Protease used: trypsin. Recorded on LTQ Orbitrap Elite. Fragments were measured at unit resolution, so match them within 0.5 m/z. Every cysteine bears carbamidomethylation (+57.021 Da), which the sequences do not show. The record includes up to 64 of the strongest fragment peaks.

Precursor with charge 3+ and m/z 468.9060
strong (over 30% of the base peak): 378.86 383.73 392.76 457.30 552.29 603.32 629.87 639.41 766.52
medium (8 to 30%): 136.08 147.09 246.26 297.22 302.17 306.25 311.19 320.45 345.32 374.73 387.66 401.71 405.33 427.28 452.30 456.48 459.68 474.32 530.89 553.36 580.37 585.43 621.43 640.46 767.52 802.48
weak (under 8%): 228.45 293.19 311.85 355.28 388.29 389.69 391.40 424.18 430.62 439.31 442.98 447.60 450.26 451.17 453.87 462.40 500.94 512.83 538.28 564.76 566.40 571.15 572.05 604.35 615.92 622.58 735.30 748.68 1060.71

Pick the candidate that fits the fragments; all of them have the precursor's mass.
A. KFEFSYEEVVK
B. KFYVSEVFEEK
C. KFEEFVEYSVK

A: KFEFSYEEVVK. b and y ions with a match: 20 for A, 8 for B and 6 for C.

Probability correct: 99%
Interpreted peaks: imm Y 136.08; y1+ 147.09; y2+ 246.26; y5-H2O++ 293.19; y5++ 302.17; b5-H2O++ 311.19; b5++ 320.45; y3+ 345.32; y6-H2O++ 374.73; y6++ 383.73; b3-NH3+ 388.29; b6-H2O++ 392.76; b6++ 401.71; b3+ 405.33; y7++ 427.28; b7-H2O++ or y4-NH3+ 457.30; y4+ 474.32; y8++ 500.94; b8++ 530.89; b4+ 552.29; b4+ isotope 553.36; b9++ 580.37; y5+ 603.32; y5+ isotope 604.35; b10++ 629.87; y6+ 766.52; y6+ isotope 767.52; b6+ 802.48